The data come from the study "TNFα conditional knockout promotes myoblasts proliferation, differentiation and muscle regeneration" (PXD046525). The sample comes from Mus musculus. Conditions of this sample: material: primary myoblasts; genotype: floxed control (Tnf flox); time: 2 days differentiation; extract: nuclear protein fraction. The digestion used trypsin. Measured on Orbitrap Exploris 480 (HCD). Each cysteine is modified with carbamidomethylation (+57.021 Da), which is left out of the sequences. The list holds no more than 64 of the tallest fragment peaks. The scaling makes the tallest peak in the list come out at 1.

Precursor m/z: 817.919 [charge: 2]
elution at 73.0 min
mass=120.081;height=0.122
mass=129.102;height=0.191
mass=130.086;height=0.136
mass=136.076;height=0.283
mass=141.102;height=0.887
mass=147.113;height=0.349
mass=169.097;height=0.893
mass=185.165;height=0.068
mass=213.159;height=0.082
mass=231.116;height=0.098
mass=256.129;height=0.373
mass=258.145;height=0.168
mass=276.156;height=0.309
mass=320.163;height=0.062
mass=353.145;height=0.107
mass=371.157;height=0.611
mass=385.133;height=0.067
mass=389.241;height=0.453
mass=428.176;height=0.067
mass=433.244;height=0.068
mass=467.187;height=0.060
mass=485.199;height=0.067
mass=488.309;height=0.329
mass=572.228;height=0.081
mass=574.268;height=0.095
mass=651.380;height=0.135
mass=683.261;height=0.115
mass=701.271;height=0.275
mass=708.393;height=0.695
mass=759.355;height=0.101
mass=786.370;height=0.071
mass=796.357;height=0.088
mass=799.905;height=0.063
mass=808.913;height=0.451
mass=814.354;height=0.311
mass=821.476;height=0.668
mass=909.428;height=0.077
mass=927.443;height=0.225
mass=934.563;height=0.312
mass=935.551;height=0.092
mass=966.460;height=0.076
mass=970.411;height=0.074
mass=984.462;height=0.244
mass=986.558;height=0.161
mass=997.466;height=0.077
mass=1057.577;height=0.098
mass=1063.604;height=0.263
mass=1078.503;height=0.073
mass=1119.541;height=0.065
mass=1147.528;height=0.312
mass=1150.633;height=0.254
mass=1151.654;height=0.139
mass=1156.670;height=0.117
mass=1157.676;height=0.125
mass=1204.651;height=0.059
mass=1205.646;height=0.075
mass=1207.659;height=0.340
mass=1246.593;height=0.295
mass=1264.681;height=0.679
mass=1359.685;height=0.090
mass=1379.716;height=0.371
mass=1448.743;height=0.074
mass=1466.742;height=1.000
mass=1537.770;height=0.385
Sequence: PASDGGSEILGYVLEK
Reliability: confident, 99%
Mods: none | Formula: C72H115N17O26 | Explained intensity: 88% | Bonds covered: 15 of 15 | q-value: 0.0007 | Protein: Titin (Ttn, A2ASS6) | Protein positions: 24549-24564 | Organism: Mus musculus | Neutral mass: 1633.823 Da | Order not fixed by the main ion series: none
Peak labels:
1466.742 → y14
169.097 → b2
141.102 → a2
708.393 → y6
1264.681 → y12
821.476 → y7
371.157 → b4
389.241 → y3
808.913 → parent-H2O²⁺
1537.770 → y15
256.129 → b3
1379.716 → y13
147.113 → y1
1207.659 → y11
488.309 → y4
934.563 → y8
1147.528 → b12
814.354 → b9
276.156 → y2
1246.593 → b13
136.076 → Y immonium
701.271 → b8
1063.604 → y9
1150.633 → y10
984.462 → b11
927.443 → b10
129.102 → y1-H2O
258.145 → y2-H2O
130.086 → y1-NH3
651.380 → y5
683.261 → b8-H2O
353.145 → b4-H2O
1359.685 → b14
796.357 → b9-H2O
213.159 → VL internal
572.228 → b7
909.428 → b10-H2O
966.460 → b11-H2O
1448.743 → y14-H2O
433.244 → LGYV internal
185.165 → VL-CO internal
485.199 → b6
428.176 → b5
320.163 → GYV internal
467.187 → b6-H2O